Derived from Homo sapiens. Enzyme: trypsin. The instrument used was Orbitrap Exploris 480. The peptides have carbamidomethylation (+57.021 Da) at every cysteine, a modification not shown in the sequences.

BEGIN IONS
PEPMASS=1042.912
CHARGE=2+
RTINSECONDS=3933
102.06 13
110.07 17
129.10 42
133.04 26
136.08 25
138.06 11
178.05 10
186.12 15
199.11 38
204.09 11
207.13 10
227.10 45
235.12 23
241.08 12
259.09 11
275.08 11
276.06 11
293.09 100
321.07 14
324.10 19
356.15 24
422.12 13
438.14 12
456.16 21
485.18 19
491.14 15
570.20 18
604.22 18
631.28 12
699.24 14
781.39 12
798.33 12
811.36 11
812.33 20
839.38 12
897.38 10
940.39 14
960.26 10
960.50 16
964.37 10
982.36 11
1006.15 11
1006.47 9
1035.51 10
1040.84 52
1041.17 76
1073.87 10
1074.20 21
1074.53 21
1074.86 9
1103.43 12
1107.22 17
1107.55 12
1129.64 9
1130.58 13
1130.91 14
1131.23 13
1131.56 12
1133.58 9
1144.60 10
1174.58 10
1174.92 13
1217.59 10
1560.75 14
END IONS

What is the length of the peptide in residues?
Number of residues: 16.

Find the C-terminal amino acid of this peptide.
It is asparagine (N).

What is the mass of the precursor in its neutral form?
2083.809 Da, found by subtracting 1.00728 from the m/z and multiplying the difference by 2.

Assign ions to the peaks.
293.09 y2 +CN, 456.16 y3 +Y, 570.20 y4 +N, 699.24 y5 +E, 812.33 y6 +L, 940.39 y7 +Q, 1103.43 y8 +Y, 321.07 b2 +CC, 422.12 b3 +T, 275.08 y2-18, 276.06 y2-17, 438.14 y3-18, 491.14 b4-18, 604.22 b5-18, 964.37 b8-18, 133.04 a1, 102.06 imm. E, 136.08 imm. Y

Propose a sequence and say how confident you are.
  CCTSICSLYQLENYCN (confidence 99%)

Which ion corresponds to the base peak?
m/z 293.09 is identified as y2, representing the last 2 residues (CN), charge 1+.

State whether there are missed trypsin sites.
None.